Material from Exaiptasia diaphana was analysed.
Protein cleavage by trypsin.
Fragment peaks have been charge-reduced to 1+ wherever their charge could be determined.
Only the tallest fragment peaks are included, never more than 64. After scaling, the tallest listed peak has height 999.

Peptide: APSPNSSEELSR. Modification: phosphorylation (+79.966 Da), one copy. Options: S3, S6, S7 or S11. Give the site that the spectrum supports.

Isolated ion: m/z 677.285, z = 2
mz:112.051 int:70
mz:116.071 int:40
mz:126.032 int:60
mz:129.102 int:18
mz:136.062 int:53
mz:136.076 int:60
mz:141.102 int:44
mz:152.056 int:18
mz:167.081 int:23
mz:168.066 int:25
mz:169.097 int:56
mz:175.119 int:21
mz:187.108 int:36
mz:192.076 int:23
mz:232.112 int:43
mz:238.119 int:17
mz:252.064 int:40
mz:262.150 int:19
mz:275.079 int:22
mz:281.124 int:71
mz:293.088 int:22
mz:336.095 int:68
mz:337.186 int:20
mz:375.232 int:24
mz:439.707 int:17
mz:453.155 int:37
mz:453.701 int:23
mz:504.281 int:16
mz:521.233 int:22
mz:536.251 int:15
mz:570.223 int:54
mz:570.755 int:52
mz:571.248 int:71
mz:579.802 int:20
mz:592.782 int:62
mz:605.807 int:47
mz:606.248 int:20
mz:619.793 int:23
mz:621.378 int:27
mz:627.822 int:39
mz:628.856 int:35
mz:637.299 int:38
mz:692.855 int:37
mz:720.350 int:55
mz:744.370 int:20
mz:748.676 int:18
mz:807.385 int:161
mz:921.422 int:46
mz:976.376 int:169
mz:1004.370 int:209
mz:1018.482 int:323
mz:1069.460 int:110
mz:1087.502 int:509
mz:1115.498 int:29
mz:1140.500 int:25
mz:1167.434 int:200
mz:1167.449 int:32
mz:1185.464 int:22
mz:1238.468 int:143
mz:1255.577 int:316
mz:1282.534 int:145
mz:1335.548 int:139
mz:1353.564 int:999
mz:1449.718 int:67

When tested against b(3) at 336.095, y(7) at 807.385 and y(9) at 1018.482, the placement at S3 holds and the placement at S6 does not. The observation of b(3) at 336.095, y(7) at 807.385 and y(9) at 1018.482 is consistent with S3 and inconsistent with S7. The site that agrees with b(3) at 336.095, y(7) at 807.385 and y(9) at 1018.482 is S3 and not S11. The peptide is APS[Phospho]PNSSEELSR; the site is S3.

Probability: 99%
Peak identities:
mz,ion
141.10,a(2)
169.10,b(2)
175.12,y(1)
238.12,b(3)-H3PO4
262.15,y(2)
336.10,b(3)
375.23,y(3)
504.28,y(4)
536.25,b(6)-H3PO4
592.78,y(11)-H3PO4^2
720.35,y(6)
807.39,y(7)
921.42,y(8)
1018.48,y(9)
1087.50,y(10)-H3PO4
1167.45,y(10)-H2O
1185.46,y(10)
1282.53,y(11)
1353.56,prec